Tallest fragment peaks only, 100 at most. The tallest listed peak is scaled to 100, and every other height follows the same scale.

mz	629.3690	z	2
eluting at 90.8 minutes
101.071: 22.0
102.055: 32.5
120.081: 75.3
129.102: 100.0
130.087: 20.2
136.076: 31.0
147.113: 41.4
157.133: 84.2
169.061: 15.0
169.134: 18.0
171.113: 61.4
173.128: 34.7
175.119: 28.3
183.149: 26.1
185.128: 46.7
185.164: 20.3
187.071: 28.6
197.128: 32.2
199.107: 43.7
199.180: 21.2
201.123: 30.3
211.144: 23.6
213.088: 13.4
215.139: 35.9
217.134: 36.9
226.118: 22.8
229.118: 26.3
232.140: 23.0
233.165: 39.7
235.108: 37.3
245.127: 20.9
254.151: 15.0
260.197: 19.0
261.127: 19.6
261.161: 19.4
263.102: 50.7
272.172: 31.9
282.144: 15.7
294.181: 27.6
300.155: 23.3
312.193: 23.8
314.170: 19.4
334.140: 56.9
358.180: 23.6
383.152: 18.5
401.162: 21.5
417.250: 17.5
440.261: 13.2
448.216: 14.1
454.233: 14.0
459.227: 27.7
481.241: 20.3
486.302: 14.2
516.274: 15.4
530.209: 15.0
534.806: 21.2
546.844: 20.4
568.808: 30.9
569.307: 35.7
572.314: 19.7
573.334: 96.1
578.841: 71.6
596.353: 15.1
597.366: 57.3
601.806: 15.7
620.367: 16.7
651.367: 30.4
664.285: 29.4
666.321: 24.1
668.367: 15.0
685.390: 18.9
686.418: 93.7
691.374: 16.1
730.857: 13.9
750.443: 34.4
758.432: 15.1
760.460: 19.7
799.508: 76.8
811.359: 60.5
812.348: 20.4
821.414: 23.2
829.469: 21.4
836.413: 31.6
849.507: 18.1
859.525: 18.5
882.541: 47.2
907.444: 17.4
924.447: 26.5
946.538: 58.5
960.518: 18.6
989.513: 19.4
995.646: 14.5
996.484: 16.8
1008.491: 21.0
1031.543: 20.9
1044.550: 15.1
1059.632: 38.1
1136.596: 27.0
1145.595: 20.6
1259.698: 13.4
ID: TPLM[Oxidation]LLSTLPR
Conf.: 90%
Mods: oxidation on M4
Intensity explained: 30%
Backbone bonds with an ion: 9 of 10
Measured neutral mass: 1256.723 Da
Peak assignments: a2 (171.113); y1 (175.119); b2 (199.107); y2 (272.172); b3-H2O (294.181); b3 (312.193); int(PLM[Oxidation]) (358.180); b4 (459.227); y4 (486.302); y10-CH4SO 2+ (546.844); b5 (572.314); y5 (573.334); y10 2+ (578.841); prec-CH4SO 2+ (597.366); prec-H2O 2+ (620.367); b6 (685.390); y6 (686.418); y7 (799.508); y8-CH4SO (882.541); y8 (946.538); y9 (1059.632)
Probably co-isolated: EGVNVKPDPTVVYDILK (3+), giving y1 (147.113); b2 (187.071); y2 (260.197); y5 (651.367); y6 (750.443); y7 (849.507); b11 (1136.596)

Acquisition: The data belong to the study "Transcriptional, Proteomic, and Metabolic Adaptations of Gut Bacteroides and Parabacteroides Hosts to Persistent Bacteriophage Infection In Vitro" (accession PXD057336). Peptides were produced with trypsin as the protease. Tandem mass spectra were obtained on Orbitrap Exploris 480 by means of HCD fragmentation.